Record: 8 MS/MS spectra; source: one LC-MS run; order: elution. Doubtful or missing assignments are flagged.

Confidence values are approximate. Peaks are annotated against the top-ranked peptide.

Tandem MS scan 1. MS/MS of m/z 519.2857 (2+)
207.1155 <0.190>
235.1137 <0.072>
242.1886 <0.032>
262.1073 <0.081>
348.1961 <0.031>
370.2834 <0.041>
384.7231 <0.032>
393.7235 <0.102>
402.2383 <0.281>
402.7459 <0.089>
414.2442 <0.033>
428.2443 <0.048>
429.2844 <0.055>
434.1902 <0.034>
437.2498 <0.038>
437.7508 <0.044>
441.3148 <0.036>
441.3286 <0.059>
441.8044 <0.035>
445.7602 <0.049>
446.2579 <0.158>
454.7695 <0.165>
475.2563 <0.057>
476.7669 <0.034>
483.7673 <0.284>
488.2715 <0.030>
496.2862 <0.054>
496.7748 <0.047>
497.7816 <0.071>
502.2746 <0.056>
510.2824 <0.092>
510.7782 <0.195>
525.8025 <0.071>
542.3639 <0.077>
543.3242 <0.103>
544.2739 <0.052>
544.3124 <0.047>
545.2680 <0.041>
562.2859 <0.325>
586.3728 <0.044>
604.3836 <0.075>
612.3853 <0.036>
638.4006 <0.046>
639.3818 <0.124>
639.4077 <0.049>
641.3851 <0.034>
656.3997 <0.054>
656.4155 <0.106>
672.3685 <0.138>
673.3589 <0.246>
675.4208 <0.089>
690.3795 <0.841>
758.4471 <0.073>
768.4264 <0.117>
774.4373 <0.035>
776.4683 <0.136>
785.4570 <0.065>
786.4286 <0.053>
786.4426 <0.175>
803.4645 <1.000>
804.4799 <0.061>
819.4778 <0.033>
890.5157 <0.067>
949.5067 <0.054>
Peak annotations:
a2 207.12
internal LK 242.19
y2 262.11
b3 348.20
internal LKK 370.28
y7-NH3++ 393.72
y7++ 402.24
internal KKAT 429.28
y4 434.19
b8-NH3++ 437.25
b8++ 445.76
y8-NH3++ 475.26
y8++ 483.77
p-H2O++ 510.28
p-NH3++ 510.78
y5-H2O 544.27
y5 562.29
b5-H2O 586.37
b5 604.38
y6-H2O 672.37
y6-NH3 673.36
b6 675.42
y6 690.38
b7 776.47
y7-H2O 785.46
y7 803.46
b8 890.52
y8-NH3 949.51
Candidate sequences:
  AYLKKATNE (confident)
Modifications: none; Error: +1.5 ppm

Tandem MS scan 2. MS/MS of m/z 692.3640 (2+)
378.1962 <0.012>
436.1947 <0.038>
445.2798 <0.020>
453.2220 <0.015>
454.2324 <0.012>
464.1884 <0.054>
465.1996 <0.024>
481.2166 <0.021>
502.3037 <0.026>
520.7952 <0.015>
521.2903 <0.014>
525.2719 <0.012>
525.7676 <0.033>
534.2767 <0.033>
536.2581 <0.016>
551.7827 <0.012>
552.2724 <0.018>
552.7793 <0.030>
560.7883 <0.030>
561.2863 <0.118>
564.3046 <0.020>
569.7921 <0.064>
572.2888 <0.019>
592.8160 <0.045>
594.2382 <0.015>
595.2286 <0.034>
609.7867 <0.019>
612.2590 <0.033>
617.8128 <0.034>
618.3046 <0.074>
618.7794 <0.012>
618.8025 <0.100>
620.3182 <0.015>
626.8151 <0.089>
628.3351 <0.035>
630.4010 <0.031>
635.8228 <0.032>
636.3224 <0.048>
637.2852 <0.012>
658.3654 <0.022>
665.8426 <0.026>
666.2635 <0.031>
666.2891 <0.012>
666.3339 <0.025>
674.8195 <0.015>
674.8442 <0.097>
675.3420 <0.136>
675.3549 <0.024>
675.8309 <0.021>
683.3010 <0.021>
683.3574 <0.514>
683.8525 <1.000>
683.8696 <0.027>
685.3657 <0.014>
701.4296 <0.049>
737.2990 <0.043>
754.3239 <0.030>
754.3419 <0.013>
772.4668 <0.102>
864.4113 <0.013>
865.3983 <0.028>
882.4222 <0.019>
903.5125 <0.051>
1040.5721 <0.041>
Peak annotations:
y4 445.28
a5 453.22
b5-NH3 464.19
b5 481.22
y5 502.30
y10++ 520.80
b11-H2O++ 525.27
b11-NH3++ 525.77
b11++ 534.28
b12-H2O++ 560.79
b12-NH3++ 561.29
y11++ 564.30
b12++ 569.79
y12++ 592.82
b6-H2O 594.24
b6-NH3 595.23
b6 612.26
b13-H2O++ 617.81
b13-NH3++ 618.30
b13-NH3++ isotope 618.80
b13++ 626.82
y13++ 628.34
y6 630.40
b7-NH3 666.26
b7 683.30
p-H2O++ 683.36
p-NH3++ 683.85
y7 701.43
b8-NH3 737.30
b8 754.32
y8 772.47
b9-H2O 864.41
b9-NH3 865.40
b9 882.42
y9 903.51
y10 1040.57
Candidate sequences:
  QAGSHMAAKGKANL (confident)
Modifications: none; Error: +3.3 ppm; Protein match: Catalase (Cat, P24270); Protein positions: 514-527

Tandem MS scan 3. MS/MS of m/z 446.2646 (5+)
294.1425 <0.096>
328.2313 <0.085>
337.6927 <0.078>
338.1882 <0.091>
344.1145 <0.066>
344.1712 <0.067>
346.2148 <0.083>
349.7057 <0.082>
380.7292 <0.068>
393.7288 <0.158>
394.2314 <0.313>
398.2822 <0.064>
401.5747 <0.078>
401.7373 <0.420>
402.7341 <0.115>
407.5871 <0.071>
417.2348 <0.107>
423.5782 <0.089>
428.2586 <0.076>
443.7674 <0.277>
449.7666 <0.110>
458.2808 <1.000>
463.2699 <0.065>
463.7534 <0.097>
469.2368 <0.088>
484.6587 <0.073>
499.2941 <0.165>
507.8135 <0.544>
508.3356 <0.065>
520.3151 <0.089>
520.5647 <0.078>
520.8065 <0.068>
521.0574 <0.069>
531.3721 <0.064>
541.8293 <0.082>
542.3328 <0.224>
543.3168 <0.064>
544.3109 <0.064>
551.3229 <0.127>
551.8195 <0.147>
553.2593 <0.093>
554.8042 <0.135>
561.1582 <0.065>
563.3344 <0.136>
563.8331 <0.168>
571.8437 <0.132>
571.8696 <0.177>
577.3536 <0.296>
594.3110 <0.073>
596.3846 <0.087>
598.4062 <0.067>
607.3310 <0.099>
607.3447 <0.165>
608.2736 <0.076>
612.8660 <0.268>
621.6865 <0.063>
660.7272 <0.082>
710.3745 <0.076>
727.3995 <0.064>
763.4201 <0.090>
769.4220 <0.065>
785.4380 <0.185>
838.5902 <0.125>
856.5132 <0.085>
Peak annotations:
y7++ 401.74
y8-NH3++ 449.77
y8++ 458.28
y9-NH3++ 499.29
y9++ 507.81
b10++ 543.32
y10-NH3++ 563.33
y10-NH3++ isotope 563.83
y10++ 571.84
b11++ 607.34
y13-NH3++ 727.40
y7-NH3 785.44
Candidate sequences:
  MVKAKKAAQEQVLNASRARK (possible)

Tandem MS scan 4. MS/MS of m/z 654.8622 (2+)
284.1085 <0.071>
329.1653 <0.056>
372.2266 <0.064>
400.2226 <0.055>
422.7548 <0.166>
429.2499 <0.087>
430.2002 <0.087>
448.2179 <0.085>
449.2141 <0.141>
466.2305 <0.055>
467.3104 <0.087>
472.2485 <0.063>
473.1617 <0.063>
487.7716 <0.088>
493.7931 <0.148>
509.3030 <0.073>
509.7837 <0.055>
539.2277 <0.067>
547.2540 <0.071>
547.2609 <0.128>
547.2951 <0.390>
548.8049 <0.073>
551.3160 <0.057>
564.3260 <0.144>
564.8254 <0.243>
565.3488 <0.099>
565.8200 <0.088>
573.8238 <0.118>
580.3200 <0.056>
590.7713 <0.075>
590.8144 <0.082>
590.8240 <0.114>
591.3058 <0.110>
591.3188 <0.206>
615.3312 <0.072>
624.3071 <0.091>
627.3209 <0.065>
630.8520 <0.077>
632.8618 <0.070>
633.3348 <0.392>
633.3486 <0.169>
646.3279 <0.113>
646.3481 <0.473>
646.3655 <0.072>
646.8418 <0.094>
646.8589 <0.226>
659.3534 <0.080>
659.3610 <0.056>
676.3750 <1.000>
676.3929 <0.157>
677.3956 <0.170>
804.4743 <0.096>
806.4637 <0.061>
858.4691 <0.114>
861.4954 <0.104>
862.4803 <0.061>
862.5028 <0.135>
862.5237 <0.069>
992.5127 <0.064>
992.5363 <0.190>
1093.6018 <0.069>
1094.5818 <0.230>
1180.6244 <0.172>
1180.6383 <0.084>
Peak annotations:
b4 448.22
y9++ 547.30
b10++ 564.33
y10++ 590.81
b6-H2O 615.33
b6 633.33
p-NH3++ 646.35
y5-NH3 659.35
y5 676.38
y6 804.47
y7 861.50
y8 992.54
y9 1093.60
y10 1180.62
Candidate sequences:
  KSTMGKPQRLY (confident)
Modifications: none; Error: +6.0 ppm; Protein match: Large ribosomal subunit protein uL1 (Rpl10a, P53026); Protein positions: 207-217

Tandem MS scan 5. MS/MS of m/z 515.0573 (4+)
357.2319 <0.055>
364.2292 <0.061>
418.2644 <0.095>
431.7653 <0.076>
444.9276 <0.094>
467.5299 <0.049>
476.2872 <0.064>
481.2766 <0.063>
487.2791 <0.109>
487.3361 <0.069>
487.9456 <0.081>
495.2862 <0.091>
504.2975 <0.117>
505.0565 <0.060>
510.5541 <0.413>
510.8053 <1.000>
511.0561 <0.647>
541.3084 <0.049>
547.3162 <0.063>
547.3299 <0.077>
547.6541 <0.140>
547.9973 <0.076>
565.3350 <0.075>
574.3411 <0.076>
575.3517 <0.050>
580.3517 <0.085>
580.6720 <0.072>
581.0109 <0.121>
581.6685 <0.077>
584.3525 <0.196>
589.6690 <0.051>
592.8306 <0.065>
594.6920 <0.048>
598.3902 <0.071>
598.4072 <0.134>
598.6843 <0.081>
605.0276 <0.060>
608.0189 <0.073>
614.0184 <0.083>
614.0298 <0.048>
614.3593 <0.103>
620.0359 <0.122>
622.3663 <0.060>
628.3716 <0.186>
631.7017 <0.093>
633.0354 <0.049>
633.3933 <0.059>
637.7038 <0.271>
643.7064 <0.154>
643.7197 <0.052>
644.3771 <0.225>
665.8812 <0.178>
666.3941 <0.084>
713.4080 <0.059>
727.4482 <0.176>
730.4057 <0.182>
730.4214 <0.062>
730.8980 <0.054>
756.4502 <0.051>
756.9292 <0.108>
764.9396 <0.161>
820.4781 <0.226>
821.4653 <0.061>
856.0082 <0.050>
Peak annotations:
b6++ 364.23
y4 418.26
y12+++ 487.28
p-H2O++++ 510.55
p-NH3++++ 510.81
p-NH3++++ isotope 511.06
b13+++ 547.32
y10-H2O++ 575.35
b14+++ 580.35
y10++ 584.35
b5 598.41
b15+++ 614.02
y6 633.39
b16+++ 637.70
y11++ 665.88
b6 727.45
y12++ 730.41
b13++ 820.48
Candidate sequences:
  SLRLKEYHRLQSKVTAK (confident)
Modifications: none; Error: +4.6 ppm; Protein match: Argininosuccinate synthase (Ass1, P16460); Protein positions: 396-412

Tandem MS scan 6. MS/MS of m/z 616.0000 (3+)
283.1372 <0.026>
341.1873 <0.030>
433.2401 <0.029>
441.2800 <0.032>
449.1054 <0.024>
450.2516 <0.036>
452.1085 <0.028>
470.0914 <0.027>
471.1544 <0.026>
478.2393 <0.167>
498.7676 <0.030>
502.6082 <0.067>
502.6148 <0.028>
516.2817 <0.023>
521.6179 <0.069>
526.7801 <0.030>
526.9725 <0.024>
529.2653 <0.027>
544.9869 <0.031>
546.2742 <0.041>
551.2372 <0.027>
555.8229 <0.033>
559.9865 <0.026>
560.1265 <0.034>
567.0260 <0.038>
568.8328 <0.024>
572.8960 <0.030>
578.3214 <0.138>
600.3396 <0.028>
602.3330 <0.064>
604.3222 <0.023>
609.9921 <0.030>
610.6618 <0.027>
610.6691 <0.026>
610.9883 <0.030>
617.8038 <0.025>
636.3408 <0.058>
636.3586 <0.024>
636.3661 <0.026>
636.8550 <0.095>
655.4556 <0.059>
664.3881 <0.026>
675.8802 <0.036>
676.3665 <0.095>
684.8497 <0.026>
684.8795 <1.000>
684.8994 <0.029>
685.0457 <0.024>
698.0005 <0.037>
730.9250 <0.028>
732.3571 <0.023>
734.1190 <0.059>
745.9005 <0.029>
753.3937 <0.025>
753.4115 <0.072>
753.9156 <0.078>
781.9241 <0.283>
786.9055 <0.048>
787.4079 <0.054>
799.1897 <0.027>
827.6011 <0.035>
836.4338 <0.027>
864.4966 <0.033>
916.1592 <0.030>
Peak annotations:
b4 341.19
b5 478.24
y15+++ 521.62
y17+++ 578.32
p-H2O+++ 609.99
y12++ 636.36
y6-H2O 664.39
y13-H2O++ 675.88
y13-NH3++ 676.37
y13++ 684.88
y14++ 753.41
y14++ isotope 753.92
y15++ 781.92
b16++ 786.91
b16++ isotope 787.41
b17++ 836.43
Candidate sequences:
  [Acetyl]-AGLGHPSAFGRATHAVVR (probable)
Modifications: acetylation on the N-terminus; Error: +1.3 ppm; Protein match: N(G),N(G)-dimethylarginine dimethylaminohydrolase 1 (Ddah1, Q9CWS0); Protein positions: 2-19

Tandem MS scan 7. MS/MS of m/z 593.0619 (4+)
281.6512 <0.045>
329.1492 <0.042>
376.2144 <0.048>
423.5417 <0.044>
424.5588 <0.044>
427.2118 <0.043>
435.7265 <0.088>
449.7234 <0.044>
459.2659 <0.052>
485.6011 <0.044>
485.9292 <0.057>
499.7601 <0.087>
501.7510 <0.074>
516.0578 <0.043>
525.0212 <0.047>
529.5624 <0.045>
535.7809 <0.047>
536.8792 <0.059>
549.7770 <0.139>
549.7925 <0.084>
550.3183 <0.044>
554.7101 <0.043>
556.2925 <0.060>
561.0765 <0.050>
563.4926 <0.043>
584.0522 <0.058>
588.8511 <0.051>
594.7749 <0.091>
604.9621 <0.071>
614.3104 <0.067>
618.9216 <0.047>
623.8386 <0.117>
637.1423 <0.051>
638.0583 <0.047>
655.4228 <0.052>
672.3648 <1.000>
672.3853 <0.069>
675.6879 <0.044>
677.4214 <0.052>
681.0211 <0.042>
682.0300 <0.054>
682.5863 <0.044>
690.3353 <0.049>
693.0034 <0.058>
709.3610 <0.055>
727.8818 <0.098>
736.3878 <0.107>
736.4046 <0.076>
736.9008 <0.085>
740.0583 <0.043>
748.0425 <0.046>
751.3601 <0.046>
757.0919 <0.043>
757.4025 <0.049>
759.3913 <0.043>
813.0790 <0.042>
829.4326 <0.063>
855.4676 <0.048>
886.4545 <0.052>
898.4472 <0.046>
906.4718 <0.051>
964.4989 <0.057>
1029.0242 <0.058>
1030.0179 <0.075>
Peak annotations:
b9++ 449.72
y11++ 623.84
y12++ 672.36
y13-NH3++ 727.88
y13++ 736.39
y14++ 829.43
y16++ 886.45
b9 898.45
y19++ 1029.02
Candidate sequences:
  PSKPSTGGWQPLRFDGGAFHVK (probable)
Modifications: none; Error: +4.6 ppm; Protein match: Hydroxyproline dehydrogenase (Prodh2, Q8VCZ9); Protein positions: 11-32

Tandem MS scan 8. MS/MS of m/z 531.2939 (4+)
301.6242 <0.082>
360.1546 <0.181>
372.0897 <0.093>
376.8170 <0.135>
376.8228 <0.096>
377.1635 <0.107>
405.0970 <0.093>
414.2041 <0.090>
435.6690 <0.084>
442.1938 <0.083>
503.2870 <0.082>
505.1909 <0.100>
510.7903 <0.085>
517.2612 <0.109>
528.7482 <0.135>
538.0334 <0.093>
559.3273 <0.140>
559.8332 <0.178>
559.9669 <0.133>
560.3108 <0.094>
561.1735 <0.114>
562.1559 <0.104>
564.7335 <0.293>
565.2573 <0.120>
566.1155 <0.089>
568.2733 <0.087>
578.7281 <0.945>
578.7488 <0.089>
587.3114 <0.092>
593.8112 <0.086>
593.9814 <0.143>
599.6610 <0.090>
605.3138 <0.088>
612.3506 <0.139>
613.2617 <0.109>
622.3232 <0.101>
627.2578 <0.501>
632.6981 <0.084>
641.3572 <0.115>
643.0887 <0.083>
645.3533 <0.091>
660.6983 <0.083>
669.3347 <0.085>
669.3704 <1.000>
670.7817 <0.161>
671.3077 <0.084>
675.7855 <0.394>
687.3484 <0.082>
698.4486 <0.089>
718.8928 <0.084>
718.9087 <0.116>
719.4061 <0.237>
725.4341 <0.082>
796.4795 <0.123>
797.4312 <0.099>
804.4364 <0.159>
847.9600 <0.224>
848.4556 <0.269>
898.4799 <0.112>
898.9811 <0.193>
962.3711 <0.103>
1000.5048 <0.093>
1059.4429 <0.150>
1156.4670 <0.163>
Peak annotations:
internal TSGN 360.15
y10++ 559.33
y10++ isotope 559.83
y5 612.35
b8-NH3 669.33
y12++ 669.37
y13++ 718.91
y6 725.43
y7 796.48
y15++ 804.44
y16++ 847.96
y16++ isotope 848.46
y17++ 898.48
y17++ isotope 898.98
Candidate sequences:
  VAGVTSGNVGYLAHAIHQVTK (probable)
Modifications: none; Error: +6.3 ppm; Protein match: Aspartate aminotransferase, mitochondrial (Got2, P05202); Protein positions: 410-430

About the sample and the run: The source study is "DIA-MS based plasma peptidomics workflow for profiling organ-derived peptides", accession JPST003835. Source organism: Mus musculus. Conditions of this sample: material: liver; extract: endogenous peptide extract. Protease digestion: not performed. Spectra from timsTOF HT.